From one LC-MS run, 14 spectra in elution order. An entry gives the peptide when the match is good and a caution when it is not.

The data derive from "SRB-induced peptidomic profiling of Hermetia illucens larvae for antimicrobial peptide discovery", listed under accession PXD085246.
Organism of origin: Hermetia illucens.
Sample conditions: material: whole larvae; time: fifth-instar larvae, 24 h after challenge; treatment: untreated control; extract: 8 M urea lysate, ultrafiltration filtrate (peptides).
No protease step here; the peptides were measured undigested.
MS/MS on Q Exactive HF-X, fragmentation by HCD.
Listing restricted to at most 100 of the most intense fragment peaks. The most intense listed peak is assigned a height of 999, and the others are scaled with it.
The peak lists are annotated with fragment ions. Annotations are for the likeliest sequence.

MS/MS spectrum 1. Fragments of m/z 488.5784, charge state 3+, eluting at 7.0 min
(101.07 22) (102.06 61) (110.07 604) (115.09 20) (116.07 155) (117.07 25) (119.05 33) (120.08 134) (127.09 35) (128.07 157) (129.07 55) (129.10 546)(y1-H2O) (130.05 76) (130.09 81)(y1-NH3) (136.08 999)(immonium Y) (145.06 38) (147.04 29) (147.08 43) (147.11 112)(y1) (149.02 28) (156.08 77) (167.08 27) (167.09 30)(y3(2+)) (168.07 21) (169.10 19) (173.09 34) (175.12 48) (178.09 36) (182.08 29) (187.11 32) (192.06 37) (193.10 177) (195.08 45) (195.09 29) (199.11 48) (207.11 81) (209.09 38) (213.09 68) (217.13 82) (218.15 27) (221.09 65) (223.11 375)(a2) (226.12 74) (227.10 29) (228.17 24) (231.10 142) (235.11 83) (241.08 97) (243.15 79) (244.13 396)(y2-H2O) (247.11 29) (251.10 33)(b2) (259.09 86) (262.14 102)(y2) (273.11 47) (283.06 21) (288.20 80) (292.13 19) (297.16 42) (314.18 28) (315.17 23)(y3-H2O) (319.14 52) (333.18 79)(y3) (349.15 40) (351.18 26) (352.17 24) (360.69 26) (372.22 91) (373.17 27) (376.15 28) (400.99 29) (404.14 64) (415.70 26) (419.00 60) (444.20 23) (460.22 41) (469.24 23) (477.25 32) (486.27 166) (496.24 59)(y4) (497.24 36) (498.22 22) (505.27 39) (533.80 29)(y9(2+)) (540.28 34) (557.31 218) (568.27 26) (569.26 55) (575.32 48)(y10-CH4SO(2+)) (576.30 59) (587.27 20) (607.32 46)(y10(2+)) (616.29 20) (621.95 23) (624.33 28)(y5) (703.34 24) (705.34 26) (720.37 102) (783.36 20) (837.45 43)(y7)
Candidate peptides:
1. SYM(ox)TKNVKYADK: confident, 99%
Modifications: oxidation on M3 | Calculated mass: 1462.7126 Da | Share of listed intensity explained: 38% | Bond coverage: 8 of 11 | Source protein: Uncharacterized protein (HERILL_LOCUS7955, A0A7R8UQI8) | Order taken from the database: S1-Y2, T4-K5, N6-V7

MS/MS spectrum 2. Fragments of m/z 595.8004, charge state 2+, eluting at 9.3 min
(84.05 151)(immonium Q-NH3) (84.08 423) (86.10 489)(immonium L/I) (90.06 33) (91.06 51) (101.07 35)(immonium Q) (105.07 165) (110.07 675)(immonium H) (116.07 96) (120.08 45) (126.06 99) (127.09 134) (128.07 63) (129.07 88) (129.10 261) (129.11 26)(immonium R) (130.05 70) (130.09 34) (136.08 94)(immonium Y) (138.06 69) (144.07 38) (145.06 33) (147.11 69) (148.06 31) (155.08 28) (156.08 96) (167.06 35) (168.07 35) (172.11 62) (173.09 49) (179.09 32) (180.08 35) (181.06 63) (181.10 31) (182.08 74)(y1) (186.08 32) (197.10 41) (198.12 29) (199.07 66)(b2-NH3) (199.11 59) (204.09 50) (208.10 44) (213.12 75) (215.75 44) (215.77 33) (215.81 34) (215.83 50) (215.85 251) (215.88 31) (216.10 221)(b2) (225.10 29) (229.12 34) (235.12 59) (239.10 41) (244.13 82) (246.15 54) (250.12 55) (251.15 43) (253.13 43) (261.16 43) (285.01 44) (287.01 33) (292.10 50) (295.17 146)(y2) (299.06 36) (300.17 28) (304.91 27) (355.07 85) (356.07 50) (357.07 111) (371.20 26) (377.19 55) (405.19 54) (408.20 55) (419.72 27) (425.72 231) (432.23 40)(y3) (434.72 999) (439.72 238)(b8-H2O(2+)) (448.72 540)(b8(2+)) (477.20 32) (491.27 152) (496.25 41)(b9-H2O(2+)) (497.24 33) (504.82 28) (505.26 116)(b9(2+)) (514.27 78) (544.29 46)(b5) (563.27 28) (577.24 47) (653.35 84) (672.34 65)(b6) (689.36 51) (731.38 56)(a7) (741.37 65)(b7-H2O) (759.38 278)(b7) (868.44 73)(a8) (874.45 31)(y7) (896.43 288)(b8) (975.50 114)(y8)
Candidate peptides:
1. SQTARQSHLY: confident, 99%
Modifications: none | Calculated mass: 1189.5840 Da | Share of listed intensity explained: 40% | Bond coverage: 7 of 9 | Source protein: Pyruvate kinase (HERILL_LOCUS7811, A0A7R8UQ63) | Order taken from the database: S1-Q2, A4-R5

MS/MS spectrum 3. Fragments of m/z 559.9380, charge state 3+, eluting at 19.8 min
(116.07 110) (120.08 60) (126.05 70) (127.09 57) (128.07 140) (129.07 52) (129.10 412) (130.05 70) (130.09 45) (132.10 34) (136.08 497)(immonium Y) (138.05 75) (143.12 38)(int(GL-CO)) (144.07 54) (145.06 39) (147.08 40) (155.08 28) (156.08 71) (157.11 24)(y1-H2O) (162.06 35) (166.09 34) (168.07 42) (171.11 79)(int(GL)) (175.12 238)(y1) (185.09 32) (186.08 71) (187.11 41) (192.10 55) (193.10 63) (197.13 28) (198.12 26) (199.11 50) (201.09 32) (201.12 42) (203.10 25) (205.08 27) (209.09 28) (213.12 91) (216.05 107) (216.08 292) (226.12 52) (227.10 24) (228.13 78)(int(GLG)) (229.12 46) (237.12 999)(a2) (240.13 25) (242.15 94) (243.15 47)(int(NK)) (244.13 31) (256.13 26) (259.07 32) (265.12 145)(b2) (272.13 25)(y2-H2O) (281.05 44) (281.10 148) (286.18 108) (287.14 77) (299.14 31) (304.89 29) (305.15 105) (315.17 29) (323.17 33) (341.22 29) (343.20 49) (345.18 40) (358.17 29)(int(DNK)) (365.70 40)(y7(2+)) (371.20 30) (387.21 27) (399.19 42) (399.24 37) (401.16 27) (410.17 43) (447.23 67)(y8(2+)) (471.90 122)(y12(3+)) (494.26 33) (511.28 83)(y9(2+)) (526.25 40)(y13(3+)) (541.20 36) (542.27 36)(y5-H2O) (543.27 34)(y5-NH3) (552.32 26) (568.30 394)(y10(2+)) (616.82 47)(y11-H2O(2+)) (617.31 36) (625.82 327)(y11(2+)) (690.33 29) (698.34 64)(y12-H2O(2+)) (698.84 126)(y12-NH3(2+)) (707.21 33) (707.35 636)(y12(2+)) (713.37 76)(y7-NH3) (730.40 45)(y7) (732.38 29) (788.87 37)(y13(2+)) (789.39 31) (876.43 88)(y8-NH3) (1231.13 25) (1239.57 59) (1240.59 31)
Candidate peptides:
1. TYYDNKYGLGGRDR: confident, 99%
Modifications: none | Calculated mass: 1676.7907 Da | Share of listed intensity explained: 52% | Bond coverage: 8 of 13 | Source protein: Uncharacterized protein (HERILL_LOCUS7870, A0A7R8UQ69) | Order taken from the database: G8-D13

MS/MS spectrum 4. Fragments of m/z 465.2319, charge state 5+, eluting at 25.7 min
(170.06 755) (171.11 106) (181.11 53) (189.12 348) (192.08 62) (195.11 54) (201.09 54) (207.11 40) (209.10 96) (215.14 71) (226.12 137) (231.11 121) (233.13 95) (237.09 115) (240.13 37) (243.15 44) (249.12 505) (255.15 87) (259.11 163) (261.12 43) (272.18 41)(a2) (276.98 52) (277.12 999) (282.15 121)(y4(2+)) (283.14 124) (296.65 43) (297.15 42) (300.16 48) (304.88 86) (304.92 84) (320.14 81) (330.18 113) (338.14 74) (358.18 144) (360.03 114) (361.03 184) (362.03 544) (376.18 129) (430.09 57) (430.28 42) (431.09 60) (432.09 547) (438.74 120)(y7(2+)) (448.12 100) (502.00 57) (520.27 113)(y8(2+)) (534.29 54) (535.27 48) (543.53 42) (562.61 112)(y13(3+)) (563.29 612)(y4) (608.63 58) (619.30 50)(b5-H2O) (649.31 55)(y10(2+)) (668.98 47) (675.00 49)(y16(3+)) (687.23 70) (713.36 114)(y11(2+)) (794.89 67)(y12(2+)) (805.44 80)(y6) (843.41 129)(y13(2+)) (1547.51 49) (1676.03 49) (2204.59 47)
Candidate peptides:
1. WIEAHPYKEEYANKPQRY: confident, 99%
Modifications: none | Calculated mass: 2321.1229 Da | Share of listed intensity explained: 19% | Bond coverage: 9 of 17 | Order taken from the database: W1-I2, E3-H5, N13-K14, P15-Y18

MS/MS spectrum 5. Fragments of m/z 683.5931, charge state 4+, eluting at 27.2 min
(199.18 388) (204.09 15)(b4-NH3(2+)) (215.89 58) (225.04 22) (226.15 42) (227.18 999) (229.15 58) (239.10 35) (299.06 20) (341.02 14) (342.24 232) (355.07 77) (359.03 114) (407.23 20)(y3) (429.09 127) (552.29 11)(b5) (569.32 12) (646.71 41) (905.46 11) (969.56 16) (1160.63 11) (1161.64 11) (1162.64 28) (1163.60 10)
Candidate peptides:
1. SAQHKFYSPIRDYSKTESQAPKY: tentative, 60%
2. other: tentative, 40%

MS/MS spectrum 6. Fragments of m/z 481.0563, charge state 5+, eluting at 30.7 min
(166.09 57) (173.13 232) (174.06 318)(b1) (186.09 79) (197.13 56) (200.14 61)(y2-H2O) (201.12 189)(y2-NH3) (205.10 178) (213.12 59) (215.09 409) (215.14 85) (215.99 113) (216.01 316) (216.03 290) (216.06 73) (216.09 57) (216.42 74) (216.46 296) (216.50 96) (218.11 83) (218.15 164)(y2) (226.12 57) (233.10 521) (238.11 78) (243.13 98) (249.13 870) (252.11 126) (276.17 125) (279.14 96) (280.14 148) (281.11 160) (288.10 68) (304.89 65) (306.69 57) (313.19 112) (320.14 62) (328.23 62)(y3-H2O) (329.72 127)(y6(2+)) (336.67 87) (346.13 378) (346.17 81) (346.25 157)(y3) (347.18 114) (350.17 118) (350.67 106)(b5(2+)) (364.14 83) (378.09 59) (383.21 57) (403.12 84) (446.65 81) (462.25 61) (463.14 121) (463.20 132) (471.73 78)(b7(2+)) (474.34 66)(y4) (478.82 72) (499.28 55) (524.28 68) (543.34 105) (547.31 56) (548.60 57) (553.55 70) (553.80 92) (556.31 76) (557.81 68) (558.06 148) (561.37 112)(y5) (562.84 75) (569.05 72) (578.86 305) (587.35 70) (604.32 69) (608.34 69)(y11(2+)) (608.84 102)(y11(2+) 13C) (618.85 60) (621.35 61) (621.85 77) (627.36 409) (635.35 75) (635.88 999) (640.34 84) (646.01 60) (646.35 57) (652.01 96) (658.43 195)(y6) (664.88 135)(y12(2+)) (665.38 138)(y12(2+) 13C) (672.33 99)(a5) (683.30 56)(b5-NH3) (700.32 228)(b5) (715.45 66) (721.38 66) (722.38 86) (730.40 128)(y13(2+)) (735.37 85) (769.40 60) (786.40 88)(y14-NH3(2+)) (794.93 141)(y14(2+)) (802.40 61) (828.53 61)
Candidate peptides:
1. (ac)-MFKNHLEMIGRNETPSKKAK: confident, 99%
Modifications: acetylation on the N-terminus | Calculated mass: 2400.2406 Da | Share of listed intensity explained: 21% | Bond coverage: 11 of 19 | Source protein: Myofilin (HERILL_LOCUS15006, A0A7R8V4S6) | Order taken from the database: F2-H5, G10-T14, A19-K20

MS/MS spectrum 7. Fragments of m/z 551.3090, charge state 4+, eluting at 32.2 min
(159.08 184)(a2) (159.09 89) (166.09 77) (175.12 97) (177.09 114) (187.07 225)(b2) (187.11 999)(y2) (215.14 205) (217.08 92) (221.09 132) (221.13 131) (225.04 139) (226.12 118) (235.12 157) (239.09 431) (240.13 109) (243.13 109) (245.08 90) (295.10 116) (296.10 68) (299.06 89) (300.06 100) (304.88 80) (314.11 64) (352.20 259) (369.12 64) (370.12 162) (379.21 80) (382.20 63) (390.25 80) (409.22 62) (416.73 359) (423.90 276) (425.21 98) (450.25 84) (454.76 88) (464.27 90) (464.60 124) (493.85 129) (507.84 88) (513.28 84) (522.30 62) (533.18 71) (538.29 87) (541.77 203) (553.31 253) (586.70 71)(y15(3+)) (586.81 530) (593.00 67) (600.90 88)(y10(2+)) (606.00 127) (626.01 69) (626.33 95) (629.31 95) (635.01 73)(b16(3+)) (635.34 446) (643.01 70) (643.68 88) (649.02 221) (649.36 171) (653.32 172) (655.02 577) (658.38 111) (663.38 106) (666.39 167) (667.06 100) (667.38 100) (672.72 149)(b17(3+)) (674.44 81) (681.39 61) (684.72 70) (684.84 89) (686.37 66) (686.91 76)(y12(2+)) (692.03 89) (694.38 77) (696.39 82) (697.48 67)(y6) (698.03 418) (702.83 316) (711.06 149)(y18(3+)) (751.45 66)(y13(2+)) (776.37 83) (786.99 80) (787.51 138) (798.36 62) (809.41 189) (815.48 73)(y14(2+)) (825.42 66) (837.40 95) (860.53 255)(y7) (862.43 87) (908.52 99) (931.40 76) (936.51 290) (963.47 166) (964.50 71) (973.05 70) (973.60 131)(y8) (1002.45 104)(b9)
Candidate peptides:
1. ADEEKKEGDVKIYKRLIPA: confident, 99%
Modifications: none | Calculated mass: 2201.2056 Da | Share of listed intensity explained: 19% | Bond coverage: 12 of 18 | Source protein: Single domain-containing protein (HERILL_LOCUS16277, A0A7R8Z1W2) | Order taken from the database: G8-D9, V10-K11, K14-L16, P18-A19

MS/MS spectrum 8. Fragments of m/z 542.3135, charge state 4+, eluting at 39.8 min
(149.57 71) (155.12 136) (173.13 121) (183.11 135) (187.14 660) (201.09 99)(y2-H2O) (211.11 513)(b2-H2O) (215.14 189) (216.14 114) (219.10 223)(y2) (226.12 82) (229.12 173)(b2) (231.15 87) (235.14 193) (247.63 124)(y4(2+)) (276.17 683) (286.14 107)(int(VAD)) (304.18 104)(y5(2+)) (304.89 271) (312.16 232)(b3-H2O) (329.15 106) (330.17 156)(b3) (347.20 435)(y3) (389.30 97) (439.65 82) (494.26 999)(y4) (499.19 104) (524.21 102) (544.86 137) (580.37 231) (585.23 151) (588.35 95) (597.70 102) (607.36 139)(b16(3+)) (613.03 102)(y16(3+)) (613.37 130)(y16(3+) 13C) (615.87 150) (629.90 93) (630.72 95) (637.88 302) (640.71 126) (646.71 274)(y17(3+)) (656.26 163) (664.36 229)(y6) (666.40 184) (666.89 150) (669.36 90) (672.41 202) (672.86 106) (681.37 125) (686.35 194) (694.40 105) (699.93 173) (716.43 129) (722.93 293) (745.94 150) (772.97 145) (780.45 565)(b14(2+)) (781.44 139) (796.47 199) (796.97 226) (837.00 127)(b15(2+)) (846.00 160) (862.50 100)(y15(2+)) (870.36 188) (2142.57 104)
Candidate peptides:
1. (ac)-SVTISKKRKFVADGIFKAE: fairly confident, 90%
Modifications: acetylation on the N-terminus | Calculated mass: 2165.2208 Da | Share of listed intensity explained: 38% | Bond coverage: 8 of 18 | Source protein: 40S ribosomal protein S3 (HERILL_LOCUS14268, A0A7R8V575) | Order taken from the database: S1-V2, S5-D13, A18-E19

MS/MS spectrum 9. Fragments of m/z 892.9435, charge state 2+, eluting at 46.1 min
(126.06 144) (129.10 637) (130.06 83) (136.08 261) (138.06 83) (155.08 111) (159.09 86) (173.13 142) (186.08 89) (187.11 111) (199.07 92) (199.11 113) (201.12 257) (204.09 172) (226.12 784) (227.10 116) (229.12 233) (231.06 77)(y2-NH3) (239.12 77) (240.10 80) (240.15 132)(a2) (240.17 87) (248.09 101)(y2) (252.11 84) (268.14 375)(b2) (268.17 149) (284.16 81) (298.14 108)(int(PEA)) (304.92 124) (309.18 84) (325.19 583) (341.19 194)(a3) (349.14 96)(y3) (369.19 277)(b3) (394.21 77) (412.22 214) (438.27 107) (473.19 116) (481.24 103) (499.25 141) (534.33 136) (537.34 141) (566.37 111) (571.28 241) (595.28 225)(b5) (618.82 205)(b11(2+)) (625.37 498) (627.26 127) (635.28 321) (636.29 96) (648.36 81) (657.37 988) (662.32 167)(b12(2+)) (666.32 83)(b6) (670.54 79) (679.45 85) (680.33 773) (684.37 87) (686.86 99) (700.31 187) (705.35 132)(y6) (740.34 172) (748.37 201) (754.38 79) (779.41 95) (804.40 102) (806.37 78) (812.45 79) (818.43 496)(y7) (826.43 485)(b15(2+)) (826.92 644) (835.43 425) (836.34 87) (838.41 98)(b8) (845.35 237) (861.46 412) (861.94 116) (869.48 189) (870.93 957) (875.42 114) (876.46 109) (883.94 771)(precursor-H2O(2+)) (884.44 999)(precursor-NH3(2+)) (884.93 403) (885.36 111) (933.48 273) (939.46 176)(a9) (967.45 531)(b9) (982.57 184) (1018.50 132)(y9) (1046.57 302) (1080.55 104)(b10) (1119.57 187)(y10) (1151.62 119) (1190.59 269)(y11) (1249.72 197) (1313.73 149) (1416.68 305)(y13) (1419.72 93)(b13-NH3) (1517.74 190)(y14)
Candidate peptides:
1. (pyro)-QRTPEATAEIRSLTND: confident, 99%
Modifications: cyclisation to pyroglutamate on the N-terminus | Calculated mass: 1783.8701 Da | Share of listed intensity explained: 31% | Bond coverage: 13 of 15 | Source protein: Pupal cuticle protein Edg-78E (HERILL_LOCUS13159, A0A7R8Z2C7) | Order taken from the database: Q1-R2, P4-E5

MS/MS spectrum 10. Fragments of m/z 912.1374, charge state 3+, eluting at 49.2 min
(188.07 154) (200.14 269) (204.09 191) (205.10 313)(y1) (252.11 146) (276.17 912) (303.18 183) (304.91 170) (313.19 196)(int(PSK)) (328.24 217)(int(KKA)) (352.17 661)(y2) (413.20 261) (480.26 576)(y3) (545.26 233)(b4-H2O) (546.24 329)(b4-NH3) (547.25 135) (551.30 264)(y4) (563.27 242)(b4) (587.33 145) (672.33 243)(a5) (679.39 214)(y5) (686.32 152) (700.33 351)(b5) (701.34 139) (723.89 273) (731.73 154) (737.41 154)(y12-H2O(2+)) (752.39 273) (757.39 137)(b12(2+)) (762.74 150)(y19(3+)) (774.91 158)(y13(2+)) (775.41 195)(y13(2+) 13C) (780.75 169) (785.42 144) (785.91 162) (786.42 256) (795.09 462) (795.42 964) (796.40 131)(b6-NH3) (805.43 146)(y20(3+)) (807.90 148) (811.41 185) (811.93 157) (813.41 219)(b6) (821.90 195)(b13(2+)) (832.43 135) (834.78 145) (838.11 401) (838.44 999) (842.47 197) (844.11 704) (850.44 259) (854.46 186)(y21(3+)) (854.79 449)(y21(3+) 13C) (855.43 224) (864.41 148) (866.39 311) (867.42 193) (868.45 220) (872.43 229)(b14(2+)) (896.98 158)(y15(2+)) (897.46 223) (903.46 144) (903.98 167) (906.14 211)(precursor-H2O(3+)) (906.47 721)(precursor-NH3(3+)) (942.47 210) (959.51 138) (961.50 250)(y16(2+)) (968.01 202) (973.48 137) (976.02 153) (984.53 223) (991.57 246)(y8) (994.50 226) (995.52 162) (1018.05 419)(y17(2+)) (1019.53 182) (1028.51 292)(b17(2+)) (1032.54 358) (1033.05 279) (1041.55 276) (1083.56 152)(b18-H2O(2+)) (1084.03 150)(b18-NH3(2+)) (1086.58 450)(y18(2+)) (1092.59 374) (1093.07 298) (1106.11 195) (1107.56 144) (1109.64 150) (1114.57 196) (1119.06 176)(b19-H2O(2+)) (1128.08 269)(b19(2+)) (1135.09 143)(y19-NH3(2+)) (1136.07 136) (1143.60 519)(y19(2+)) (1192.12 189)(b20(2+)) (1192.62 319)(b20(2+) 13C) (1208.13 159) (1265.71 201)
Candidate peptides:
1. (ac)-MFKNHLEMIGRNETPSKKAKFW: confident, 99%
Modifications: acetylation on the N-terminus | Calculated mass: 2733.3883 Da | Share of listed intensity explained: 42% | Bond coverage: 16 of 21 | Source protein: Myofilin (HERILL_LOCUS15006, A0A7R8V4S6) | Order taken from the database: M8-I9, G10-N12, P15-K17

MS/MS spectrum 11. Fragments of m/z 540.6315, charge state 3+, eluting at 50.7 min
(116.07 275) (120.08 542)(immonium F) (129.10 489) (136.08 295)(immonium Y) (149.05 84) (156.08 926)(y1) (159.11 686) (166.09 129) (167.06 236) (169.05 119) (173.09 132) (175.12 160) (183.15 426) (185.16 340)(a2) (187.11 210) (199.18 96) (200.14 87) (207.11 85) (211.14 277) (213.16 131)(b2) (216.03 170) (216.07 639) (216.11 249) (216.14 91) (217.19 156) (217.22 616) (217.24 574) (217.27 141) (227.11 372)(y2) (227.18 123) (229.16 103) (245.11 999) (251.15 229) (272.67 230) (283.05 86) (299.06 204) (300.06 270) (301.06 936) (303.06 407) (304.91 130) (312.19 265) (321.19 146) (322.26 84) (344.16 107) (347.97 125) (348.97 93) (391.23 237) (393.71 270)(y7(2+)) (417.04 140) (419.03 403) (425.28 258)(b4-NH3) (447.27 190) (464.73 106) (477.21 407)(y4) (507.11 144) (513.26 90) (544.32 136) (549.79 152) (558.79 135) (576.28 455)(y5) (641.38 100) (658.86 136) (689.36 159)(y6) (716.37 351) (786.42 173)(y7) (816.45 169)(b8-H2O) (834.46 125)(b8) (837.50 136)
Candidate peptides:
1. IVKTSFASPLVSYAH: tentative, 50%
2. IVKTSFASPIVSYAH: tentative, 50%

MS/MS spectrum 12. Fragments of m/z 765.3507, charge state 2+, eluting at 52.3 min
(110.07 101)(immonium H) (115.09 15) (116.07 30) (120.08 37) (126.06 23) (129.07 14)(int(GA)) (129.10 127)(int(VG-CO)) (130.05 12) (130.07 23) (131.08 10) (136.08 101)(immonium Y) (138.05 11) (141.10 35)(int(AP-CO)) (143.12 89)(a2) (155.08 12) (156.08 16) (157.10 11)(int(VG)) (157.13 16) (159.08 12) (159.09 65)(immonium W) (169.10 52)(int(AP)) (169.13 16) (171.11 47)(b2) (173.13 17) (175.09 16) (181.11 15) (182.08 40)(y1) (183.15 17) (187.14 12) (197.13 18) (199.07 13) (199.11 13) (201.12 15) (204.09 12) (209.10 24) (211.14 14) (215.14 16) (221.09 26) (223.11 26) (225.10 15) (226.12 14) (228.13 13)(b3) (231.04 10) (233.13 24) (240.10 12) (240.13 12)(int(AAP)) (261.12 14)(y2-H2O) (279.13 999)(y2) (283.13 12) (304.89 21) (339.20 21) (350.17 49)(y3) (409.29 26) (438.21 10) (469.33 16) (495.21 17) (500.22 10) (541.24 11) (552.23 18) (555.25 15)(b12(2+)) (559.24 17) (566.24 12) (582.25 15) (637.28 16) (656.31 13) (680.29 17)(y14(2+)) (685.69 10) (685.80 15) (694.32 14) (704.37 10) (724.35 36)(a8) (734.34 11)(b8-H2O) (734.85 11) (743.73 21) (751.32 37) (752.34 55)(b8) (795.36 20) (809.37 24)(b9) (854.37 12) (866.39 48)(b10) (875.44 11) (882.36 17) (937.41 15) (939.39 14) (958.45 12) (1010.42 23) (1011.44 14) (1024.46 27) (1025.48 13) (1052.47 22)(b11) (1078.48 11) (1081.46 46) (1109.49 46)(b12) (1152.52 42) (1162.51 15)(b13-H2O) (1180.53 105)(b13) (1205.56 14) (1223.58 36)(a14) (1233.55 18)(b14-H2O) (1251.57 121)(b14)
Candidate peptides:
1. AVGSWGGHGGWGAAPY: confident, 99%
Modifications: none | Calculated mass: 1528.6848 Da | Share of listed intensity explained: 66% | Bond coverage: 10 of 15 | Source protein: Uncharacterized protein (HERILL_LOCUS12826, A0A7R8V096) | Order taken from the database: A1-V2, S4-H8

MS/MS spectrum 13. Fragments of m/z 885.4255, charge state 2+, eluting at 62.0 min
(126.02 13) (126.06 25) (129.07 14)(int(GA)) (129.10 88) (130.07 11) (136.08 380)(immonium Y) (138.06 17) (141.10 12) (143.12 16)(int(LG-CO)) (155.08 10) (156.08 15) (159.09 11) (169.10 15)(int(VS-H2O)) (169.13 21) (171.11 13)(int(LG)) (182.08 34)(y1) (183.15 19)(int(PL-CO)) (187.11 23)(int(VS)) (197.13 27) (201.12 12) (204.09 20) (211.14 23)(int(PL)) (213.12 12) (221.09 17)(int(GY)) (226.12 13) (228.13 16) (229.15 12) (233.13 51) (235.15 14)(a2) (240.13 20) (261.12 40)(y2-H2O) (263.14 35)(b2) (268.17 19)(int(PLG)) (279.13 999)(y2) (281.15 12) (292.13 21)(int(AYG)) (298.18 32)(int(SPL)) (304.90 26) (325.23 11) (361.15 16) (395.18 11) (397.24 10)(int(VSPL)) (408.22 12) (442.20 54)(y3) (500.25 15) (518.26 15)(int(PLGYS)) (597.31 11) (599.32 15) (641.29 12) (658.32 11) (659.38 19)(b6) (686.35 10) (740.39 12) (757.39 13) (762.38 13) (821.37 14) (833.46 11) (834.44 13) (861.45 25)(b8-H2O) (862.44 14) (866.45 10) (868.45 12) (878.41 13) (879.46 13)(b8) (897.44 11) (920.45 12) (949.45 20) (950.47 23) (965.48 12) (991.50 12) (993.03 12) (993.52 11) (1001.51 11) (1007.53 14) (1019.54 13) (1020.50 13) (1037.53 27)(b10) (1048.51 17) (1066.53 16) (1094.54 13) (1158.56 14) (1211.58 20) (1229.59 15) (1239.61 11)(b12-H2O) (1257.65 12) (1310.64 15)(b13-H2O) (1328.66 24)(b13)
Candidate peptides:
1. VYVSPLGYSAYGAYPY: fairly confident, 90%
Modifications: none | Calculated mass: 1768.8348 Da | Share of listed intensity explained: 67% | Bond coverage: 7 of 15 | Source protein: Uncharacterized protein (HERILL_LOCUS4050, A0A7R8UHV2) | Order taken from the database: V1-Y2, V3-L6, G7-Y8, S9-A10, Y11-A13

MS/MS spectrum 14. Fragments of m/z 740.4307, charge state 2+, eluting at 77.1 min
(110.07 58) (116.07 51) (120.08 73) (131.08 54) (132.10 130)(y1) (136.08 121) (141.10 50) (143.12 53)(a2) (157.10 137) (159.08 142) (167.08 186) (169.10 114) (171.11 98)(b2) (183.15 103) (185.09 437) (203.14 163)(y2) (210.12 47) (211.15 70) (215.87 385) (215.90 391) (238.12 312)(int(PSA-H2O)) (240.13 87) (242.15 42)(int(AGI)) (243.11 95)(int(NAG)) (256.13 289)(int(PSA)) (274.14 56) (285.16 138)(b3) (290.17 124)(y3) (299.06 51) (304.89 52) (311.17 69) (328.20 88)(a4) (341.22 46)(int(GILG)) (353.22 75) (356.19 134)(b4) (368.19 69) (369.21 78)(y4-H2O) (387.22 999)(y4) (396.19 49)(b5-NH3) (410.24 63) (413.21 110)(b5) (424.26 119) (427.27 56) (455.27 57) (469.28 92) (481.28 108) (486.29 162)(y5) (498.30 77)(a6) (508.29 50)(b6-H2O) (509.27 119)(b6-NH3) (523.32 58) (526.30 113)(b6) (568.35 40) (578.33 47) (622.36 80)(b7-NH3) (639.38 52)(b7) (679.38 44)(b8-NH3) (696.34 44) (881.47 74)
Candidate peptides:
1. GLNAGILGQGIVPSAL: tentative, 50%
2. GLNAGIIGQGIVPSAL: tentative, 50%